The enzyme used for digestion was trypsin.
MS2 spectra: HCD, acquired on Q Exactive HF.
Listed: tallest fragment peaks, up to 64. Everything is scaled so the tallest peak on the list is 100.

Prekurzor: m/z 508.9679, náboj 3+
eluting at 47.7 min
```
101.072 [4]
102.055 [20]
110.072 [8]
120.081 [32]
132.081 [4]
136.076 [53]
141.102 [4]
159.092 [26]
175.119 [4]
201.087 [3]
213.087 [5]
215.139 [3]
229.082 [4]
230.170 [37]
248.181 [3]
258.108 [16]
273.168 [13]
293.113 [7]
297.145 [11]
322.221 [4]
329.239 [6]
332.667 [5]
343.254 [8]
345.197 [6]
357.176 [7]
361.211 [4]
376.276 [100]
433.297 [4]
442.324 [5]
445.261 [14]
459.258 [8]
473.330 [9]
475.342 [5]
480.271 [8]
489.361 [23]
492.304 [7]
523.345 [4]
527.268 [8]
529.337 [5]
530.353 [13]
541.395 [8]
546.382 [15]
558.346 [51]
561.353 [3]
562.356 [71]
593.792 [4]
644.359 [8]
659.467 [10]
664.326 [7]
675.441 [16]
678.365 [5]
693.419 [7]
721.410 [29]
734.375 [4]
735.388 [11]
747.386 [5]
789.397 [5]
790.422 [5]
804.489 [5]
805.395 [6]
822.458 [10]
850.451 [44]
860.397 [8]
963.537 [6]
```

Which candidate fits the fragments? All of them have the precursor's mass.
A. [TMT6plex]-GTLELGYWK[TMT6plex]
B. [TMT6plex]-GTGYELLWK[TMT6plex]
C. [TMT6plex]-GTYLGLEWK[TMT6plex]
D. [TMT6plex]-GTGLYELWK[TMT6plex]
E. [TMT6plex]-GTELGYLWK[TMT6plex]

(D)
Matched b and y ions: 3 for A, 6 for B, 5 for C, 9 for D and 5 for E.

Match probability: 0.99
Identified fragments:
imm E: 102.055
imm Y: 136.076
imm W: 159.092
whole tag: 230.170
y2-NH3^2: 273.168
YE internal: 293.113
y1: 376.276
b3: 445.261
a4: 530.353
b4: 558.346
y2: 562.356
y3: 675.441
a5: 693.419
b5: 721.410
y4: 804.489
a6: 822.458
b6: 850.451
b7: 963.537
Another precursor seems to contribute: [TMT6plex]-VYADGIFDLFHSGHAR (4+, m/z 509.27): y1 175.119, b2 492.304, y5 527.268, y6 664.326, b4 678.365, b5 735.388